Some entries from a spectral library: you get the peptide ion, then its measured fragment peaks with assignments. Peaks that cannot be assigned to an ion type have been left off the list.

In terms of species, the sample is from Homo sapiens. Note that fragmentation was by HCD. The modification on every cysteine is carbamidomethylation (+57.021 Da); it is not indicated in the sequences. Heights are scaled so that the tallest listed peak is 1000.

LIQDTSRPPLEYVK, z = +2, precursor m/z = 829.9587
129.102; 605 <y(1)-H2O>
130.086; 471 <y(1)-NH3>
136.075; 649 <immonium Y>
147.112; 909 <y(1)>
199.180; 1000 <a(2)>
217.081; 167 <internal DT>
227.174; 328 <b(2)>
244.091; 149 <internal QD>
246.181; 560 <y(2)>
355.232; 228 <b(3)>
409.244; 483 <y(3)>
595.333; 263 <y(10) 2+>
600.302; 154 <internal PPLEY>
625.838; 409 <b(11) 2+>
707.372; 376 <b(12) 2+>
716.872; 835 <y(12) 2+>
773.416; 306 <y(13) 2+>
814.440; 797 <b(7)>
821.448; 188 <parent-NH3 2+>
845.475; 754 <y(7)>
1088.603; 201 <y(9)>
1189.655; 339 <y(10)>
1250.670; 953 <b(11)>
1287.661; 242 <y(11)-NH3>
1413.731; 753 <b(12)>
1484.802; 315 <a(13)>
1512.800; 468 <b(13)>
Est. probability: 99%

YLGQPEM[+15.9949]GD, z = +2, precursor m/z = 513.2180
116.035; 35 <y(1)-H2O>
134.045; 197 <y(1)>
136.076; 394 <immonium Y>
173.056; 70 <y(2)-H2O>
186.088; 69 <internal GQ>
191.067; 279 <y(2)>
199.108; 38 <internal PE-CO>
205.065; 91 <internal M[+15.9949]G>
227.103; 97 <internal PE>
249.161; 1000 <a(2)>
259.076; 48 <internal EM[+15.9949]-H2O>
274.104; 61 <y(3)-CH4SO>
277.088; 20 <internal EM[+15.9949]>
277.156; 719 <b(2)>
299.172; 72 <internal LGQ>
320.093; 41 <y(3)-H2O>
334.178; 82 <b(3)>
338.103; 329 <y(3)>
356.130; 57 <internal PEM[+15.9949]-H2O>
374.140; 261 <internal PEM[+15.9949]>
431.162; 59 <internal PEM[+15.9949]G>
467.151; 19 <y(4)>
500.200; 184 <y(5)-CH4SO>
546.191; 68 <y(5)-H2O>
564.199; 979 <y(5)>
685.282; 67 <y(7)-CH4SO>
688.336; 51 <b(6)>
771.371; 23 <b(7)-CH4SO>
835.375; 41 <b(7)>
Est. probability: 99%